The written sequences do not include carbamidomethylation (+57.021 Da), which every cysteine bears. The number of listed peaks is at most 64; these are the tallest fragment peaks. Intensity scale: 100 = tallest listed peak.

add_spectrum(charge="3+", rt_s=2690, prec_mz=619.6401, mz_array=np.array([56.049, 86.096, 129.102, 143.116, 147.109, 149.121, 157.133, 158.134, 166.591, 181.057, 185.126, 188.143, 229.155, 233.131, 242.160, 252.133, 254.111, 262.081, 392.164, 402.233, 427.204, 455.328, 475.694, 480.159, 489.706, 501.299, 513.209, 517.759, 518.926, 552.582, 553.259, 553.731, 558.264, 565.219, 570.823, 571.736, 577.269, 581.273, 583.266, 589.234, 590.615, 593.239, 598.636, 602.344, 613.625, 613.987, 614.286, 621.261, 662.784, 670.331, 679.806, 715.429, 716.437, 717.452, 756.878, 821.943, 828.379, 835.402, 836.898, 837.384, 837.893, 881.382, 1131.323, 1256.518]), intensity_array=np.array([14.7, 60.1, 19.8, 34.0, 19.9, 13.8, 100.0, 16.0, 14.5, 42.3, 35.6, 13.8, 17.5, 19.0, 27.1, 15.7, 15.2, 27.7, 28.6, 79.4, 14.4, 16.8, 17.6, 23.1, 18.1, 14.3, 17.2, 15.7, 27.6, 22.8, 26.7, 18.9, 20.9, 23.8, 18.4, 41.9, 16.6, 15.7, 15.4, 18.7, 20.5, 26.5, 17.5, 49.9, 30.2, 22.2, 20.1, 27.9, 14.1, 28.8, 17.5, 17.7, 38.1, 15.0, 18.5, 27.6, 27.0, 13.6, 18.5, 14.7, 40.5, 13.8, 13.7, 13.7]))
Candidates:
1. ALCADHNVNM[Oxidation]LTVPSAK (90%)
PTMs: oxidation on M10 | Matched intensity: 38% | Observed mass: 1855.898 Da | Order not shown by the fragments: A1-L2, A4-V8, N9-M10, P14-A16
Matched peaks: Imm-L/I 86.10; y1-H2O 129.10; y1 147.11; a2 157.13; b2 185.13; y4 402.23; b9-NH3(2+) 489.71; y5 501.30; b5-H2O 513.21; y15(3+) 558.26; b10(2+) 571.74; y6 602.34; precursor-H2O(3+) 613.63; y7 715.43; y14(2+) 756.88; y15-NH3(2+) 828.38; y15(2+) 836.90; b8 881.38

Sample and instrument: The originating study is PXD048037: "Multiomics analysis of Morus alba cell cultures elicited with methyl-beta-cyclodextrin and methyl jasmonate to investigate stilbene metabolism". Sample: Morus alba. Sample conditions: material: suspension culture cells; extract: total protein, phenol extraction, tryptic digest. For digestion, trypsin was used. For these measurements the instrument was 6550 iFunnel Q-TOF LC/MS and fragmentation was done by CID.